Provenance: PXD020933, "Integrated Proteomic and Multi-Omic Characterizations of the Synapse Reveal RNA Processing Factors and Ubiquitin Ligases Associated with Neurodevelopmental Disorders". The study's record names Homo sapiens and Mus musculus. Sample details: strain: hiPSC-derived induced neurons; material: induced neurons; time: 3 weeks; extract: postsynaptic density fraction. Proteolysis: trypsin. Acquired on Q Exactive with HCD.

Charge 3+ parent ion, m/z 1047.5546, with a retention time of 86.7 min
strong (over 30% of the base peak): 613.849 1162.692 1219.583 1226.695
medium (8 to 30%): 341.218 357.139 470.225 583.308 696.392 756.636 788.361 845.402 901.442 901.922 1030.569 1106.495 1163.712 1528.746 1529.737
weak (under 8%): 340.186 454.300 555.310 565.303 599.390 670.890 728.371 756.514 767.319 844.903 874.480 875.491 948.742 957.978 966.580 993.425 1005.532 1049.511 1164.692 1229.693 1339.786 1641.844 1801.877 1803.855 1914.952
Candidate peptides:
1. VHSPEGC(+57.02)PEILPSGDLLIPVGVM(+15.99)QPLTLR	good, 90%
Mods: carbamidomethylation on C7 and oxidation on M23 | Matched intensity: 73% | Backbone bonds with an ion: 11 of 28 | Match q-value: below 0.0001 | Protein's organism: Homo sapiens | Measured neutral mass: 3139.642 Da | Order not shown by the fragments: V1-C7, P8-E9, P12-D15, P19-V20, G21-V22, M23-Q24, P25-R29
Annotation: y5 (599.390); y7 (874.480); y9 (1030.569); y11 (1226.695); y11(2+) (613.849); y12 (1339.786); b7 (767.319); b9 (993.425); b10 (1106.495); b11 (1219.583); b15(2+) (788.361); b16(2+) (844.903); b17 (1801.877); b17(2+) (901.442); b18 (1914.952); b18(2+) (957.978); y9-CH4SO (966.580); y11-CH4SO (1162.692); internal-PEI (340.186); internal-PSGD (357.139); internal-PSGDL (470.225); internal-PSGDLL (583.308); b16(2+)+i (845.402)